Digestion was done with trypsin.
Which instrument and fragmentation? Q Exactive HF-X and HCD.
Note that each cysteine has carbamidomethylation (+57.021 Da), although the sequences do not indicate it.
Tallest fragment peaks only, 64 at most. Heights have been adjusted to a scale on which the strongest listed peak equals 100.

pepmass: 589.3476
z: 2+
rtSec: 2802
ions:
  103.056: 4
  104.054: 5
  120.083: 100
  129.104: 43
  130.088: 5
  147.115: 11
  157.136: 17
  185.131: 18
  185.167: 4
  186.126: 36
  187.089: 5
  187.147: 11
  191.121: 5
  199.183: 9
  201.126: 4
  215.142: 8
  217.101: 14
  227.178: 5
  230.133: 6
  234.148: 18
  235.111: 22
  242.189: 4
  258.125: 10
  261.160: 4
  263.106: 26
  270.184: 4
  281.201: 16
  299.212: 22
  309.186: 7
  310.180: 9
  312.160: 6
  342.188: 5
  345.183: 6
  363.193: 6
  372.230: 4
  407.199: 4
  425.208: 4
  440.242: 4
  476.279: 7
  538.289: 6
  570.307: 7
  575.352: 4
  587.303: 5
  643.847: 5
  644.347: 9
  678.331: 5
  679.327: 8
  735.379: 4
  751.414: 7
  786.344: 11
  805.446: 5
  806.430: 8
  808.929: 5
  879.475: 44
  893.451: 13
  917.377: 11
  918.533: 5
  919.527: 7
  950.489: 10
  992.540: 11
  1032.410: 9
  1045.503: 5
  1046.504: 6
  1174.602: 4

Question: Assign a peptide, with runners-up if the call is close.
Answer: GKIPMILDYK, 0.90

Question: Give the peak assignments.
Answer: 104.054 = immonium M, 129.104 = y1-H2O+, 130.088 = y1-NH3+, 147.115 = y1+, 186.126 = b2+, 281.201 = b3-H2O+, 299.212 = b3+, 310.180 = y2+, 342.188 = internal-IPM, 407.199 = y3-H2O+, 425.208 = y3+, 440.242 = y7++, 538.289 = y4+, 570.307 = internal-PMILD, 879.475 = y7+